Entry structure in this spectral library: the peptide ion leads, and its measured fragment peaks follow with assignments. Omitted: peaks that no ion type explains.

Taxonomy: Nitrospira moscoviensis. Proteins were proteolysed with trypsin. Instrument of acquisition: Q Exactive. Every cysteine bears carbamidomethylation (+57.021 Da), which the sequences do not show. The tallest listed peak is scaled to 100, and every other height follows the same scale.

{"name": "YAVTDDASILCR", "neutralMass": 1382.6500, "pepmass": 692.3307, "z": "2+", "mz": [136.075, 143.117, 171.112, 173.127, 175.118, 201.122, 207.112, 235.107, 318.118, 335.148, 648.345, 719.383, 834.399, 1050.482, 1149.548], "rel_int": [100, 10, 9, 12, 38, 15, 75, 97, 8, 9, 13, 20, 28, 61, 15], "ion": ["immonium Y", "internal AV-28", "internal AV", "internal VT-28", "y1", "internal VT", "a2", "b2", "y2-17", "y2", "y5", "y6", "y7", "y9", "y10"]}
ID confidence: confident

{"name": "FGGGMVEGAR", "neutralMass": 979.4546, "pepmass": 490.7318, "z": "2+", "mz": [72.081, 84.045, 102.055, 104.053, 112.087, 120.080, 158.092, 175.118, 177.101, 205.096, 246.089, 246.156, 262.118, 286.150, 303.176, 319.137, 415.192, 432.218, 531.286, 662.330, 719.349, 776.367, 833.390], "rel_int": [12, 7, 2, 12, 5, 100, 4, 26, 12, 12, 2, 3, 3, 4, 11, 2, 2, 8, 12, 3, 4, 13, 19], "ion": ["immonium V", "immonium E-18", "immonium E", "immonium M", "immonium R-17", "immonium F", "y1-17", "y1", "a2", "b2", "internal GGM", "y2", "b3", "y3-17", "y3", "b4", "y4-17", "y4", "y5", "y6", "y7", "y8", "y9"]}
ID confidence: confident

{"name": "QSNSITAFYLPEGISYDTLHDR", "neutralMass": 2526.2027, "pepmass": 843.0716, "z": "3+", "mz": [175.118, 183.148, 199.071, 199.107, 201.122, 202.081, 211.143, 216.097, 219.111, 227.101, 283.140, 284.122, 290.143, 311.138, 313.111, 320.159, 382.176, 397.206, 399.157, 400.144, 427.203, 467.222, 495.213, 512.246, 540.286, 641.334, 653.303, 684.326, 701.831, 756.362, 758.369, 831.394, 832.385, 919.418, 994.459, 995.446, 1006.453, 1176.560, 1305.604, 1384.636, 1402.653, 1515.729], "rel_int": [24, 10, 7, 18, 7, 7, 9, 10, 7, 33, 25, 36, 7, 12, 8, 20, 7, 10, 9, 16, 10, 8, 8, 6, 6, 37, 6, 13, 29, 16, 8, 15, 11, 18, 10, 7, 54, 31, 14, 8, 100, 9], "ion": ["y1", "internal LP-28", "b2-17", "internal PE-28", "internal SI", "internal SN", "internal LP", "b2", "internal AF", "internal PE", "internal FY-28", "internal PEG", "y2", "internal FY", "b3-17", "internal TAF", "internal AFY", "internal LPEG", "b4-18", "b4-17", "y3", "internal DTLH", "y8-17^2", "b5-18", "y4", "y5", "y11^2", "b7-18", "y12^2", "y6", "y13^2", "b8-18", "b8-17", "y7", "b9-18", "b9-17", "y8", "y10", "y11", "y12-18", "y12", "y13"]}
ID confidence: confident

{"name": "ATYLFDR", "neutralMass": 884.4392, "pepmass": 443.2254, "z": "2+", "mz": [74.060, 86.097, 112.087, 120.080, 136.075, 145.096, 155.080, 158.092, 173.091, 175.118, 237.122, 247.106, 249.159, 263.102, 265.116, 273.118, 277.154, 290.145, 318.143, 420.185, 437.212, 550.296, 713.358], "rel_int": [10, 33, 5, 64, 100, 27, 4, 5, 14, 43, 11, 3, 14, 4, 3, 6, 5, 5, 8, 5, 29, 30, 20], "ion": ["immonium T", "immonium L/I", "immonium R-17", "immonium F", "immonium Y", "a2", "b2-18", "y1-17", "b2", "y1", "internal TY-28", "internal TY-18", "internal YL-28", "internal FD", "internal TY", "y2-17", "internal YL", "y2", "b3-18", "y3-17", "y3", "y4", "y5"]}
ID confidence: confident

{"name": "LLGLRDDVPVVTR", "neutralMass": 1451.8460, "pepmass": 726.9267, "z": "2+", "mz": [112.087, 143.118, 158.092, 171.112, 173.127, 175.118, 197.128, 199.181, 201.123, 259.140, 276.166, 284.197, 296.198, 571.354, 670.420, 717.923, 718.420, 783.433, 865.474, 882.498, 900.476, 1078.613, 1177.683, 1209.640, 1278.731], "rel_int": [10, 21, 17, 31, 13, 100, 15, 40, 11, 22, 12, 17, 13, 49, 76, 17, 21, 89, 13, 39, 19, 26, 14, 21, 14], "ion": ["immonium R-17", "internal LG-28", "y1-17", "internal LG", "internal VT-28", "y1", "internal VP", "a2", "internal VT", "y2-17", "y2", "b3", "internal VPV", "y5", "y6", "p-18^2", "p-17^2", "b7", "b8-17", "b8", "y8", "b10", "b11", "y11-17", "b12"]}
ID confidence: confident